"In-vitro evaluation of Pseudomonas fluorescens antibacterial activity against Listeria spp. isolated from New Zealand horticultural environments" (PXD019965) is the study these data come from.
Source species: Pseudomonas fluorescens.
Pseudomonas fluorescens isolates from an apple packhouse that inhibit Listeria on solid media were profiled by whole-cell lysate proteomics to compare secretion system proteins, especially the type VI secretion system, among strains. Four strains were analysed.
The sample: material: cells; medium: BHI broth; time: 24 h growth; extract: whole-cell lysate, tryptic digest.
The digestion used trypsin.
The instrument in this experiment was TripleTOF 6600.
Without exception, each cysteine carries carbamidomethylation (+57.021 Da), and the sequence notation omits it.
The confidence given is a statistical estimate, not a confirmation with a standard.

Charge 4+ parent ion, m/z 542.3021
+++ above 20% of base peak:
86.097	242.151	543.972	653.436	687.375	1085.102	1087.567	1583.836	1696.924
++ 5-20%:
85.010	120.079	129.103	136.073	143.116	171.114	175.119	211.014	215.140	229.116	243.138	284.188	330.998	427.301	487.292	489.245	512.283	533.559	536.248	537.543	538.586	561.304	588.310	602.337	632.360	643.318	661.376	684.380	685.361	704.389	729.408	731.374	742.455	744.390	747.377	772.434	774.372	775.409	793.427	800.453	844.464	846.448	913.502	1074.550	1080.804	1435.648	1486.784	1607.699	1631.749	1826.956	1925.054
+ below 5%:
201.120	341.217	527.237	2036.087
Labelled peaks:
y1 +R: 175.119
y6: 742.455
y13: 1486.784
y14 +P: 1583.836
y15 +L: 1696.924
y16 2+ +E: 913.502
y17 +V: 1925.054
b2 +IQ: 242.151
b3 +V: 341.217
y18-NH3: 2036.087
b15-NH3 2+: 846.448
immonium L/I: 86.097
Candidate: IQVELPADISDKDRQGILR
Probability: 0.90
Elemental formula: C93H160N28O31
Calculated mass: 2165.1804 Da
Precursor error: -0.5 ppm
Matched intensity: 31%
Bonds covered: 7 of 18
Residues the ladder does not order: I1-Q2, A7-D13, R14-L18